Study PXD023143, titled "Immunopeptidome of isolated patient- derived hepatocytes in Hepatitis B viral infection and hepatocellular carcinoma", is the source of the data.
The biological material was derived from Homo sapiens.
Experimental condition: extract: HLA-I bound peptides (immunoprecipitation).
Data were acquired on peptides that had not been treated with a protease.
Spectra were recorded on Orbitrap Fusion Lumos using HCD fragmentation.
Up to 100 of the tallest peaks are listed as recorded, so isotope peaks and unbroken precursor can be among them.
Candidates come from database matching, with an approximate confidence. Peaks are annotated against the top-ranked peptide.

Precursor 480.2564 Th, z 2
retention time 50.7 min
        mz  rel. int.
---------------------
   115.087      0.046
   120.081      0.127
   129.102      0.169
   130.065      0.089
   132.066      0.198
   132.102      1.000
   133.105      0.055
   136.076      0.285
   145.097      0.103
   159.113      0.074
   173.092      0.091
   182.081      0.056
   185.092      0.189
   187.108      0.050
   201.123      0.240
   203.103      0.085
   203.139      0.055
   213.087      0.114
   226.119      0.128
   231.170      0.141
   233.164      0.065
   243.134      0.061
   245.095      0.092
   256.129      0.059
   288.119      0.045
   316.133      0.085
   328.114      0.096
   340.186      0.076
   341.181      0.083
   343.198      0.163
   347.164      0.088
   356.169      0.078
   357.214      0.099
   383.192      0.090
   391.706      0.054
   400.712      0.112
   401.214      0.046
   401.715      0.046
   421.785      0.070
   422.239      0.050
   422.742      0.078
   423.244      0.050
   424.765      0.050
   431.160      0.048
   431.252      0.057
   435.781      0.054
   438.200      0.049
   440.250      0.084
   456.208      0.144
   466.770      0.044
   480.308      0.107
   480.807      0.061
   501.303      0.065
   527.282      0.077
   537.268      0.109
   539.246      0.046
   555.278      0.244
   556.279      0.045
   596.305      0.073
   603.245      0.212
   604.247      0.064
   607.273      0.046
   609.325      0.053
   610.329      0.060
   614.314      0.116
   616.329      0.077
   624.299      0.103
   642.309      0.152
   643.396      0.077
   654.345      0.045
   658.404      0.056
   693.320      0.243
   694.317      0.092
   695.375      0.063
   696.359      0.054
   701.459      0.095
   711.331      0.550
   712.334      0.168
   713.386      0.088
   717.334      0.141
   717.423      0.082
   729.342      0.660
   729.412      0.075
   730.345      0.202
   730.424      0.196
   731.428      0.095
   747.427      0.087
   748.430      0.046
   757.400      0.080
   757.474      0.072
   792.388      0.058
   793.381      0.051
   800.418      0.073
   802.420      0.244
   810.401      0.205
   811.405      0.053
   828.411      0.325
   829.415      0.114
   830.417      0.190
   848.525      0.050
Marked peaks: 132.102 y(1) +L, 231.170 y(2) +V, 747.427 y(7), 422.742 y(8)^2+ +P, 213.087 b(2) +DP, 328.114 b(3) +D, 456.208 b(4) +K, 555.278 b(5) +V, 642.309 b(6) +S, 729.342 b(7) +S, 828.411 b(8) +V, 729.412 y(7)-18, 438.200 b(4)-18, 537.268 b(5)-18, 624.299 b(6)-18, 711.331 b(7)-18, 356.169 b(7)-18^2+, 810.401 b(8)-18, 185.092 a(2), 527.282 a(5), 614.314 a(6), 800.418 a(8), 341.181 int PDK, 343.198 int DKV, 440.250 int PDKV, 133.105 y(1) M+1, 423.244 y(8)^2+ M+1, 556.279 b(5) M+1, 712.334 b(7)-18 M+1, 730.345 b(7) M+1, 748.430 y(7) M+1, 811.405 b(8)-18 M+1, 829.415 b(8) M+1
What it could be: {"DPDKVSSVL": "99%"}
Modifications: none
Calculated monoisotopic mass: 958.4971 Da
Matched intensity: 48%
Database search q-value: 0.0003
Organism: Homo sapiens